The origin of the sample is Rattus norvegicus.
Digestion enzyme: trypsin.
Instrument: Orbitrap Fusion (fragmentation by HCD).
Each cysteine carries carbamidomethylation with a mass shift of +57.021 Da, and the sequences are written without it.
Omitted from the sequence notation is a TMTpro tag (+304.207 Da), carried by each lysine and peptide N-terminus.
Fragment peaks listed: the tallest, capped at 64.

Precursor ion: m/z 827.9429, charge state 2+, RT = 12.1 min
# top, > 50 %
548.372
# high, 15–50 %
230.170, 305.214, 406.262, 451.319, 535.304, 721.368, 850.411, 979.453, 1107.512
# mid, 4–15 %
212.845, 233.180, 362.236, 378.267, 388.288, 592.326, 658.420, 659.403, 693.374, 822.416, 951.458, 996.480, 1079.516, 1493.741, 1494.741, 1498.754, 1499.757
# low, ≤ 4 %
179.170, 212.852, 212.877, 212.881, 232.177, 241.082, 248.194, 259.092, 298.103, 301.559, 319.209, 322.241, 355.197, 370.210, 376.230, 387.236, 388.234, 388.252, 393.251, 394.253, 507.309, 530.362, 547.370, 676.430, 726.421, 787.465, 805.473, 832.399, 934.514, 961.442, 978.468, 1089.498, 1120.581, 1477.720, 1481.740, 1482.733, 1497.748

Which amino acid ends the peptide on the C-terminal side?
Lysine (K)

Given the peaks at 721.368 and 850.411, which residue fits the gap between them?
Gap: 129.043 | Match: glutamate (E) | Residue mass: 129.043

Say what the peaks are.
241.08: EE-H2O internal
259.09: EE internal
305.21: tag ion
378.27: a1
406.26: b1
451.32: y1
507.31: a2
530.36: y2-H2O
535.30: b2
548.37: y2
592.33: b3
658.42: y3-H2O
659.40: y3-NH3
676.43: y3
693.37: a4
721.37: b4
787.47: y4-H2O
805.47: y4
822.42: a5
832.40: b5-H2O
850.41: b5
934.51: y5
951.46: a6
961.44: b6-H2O
979.45: b6
1079.52: a7
1089.50: b7-H2O
1107.51: b7
1120.58: y7

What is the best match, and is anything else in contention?
1. TEGEEEQPK, probability 0.99

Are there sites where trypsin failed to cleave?
No missed cleavages.

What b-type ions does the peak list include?
b1, b2, b3, b4, b5, b6 and b7.

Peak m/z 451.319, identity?
The m/z 451.319 peak is y1, meaning the last residue (K), charge 1+.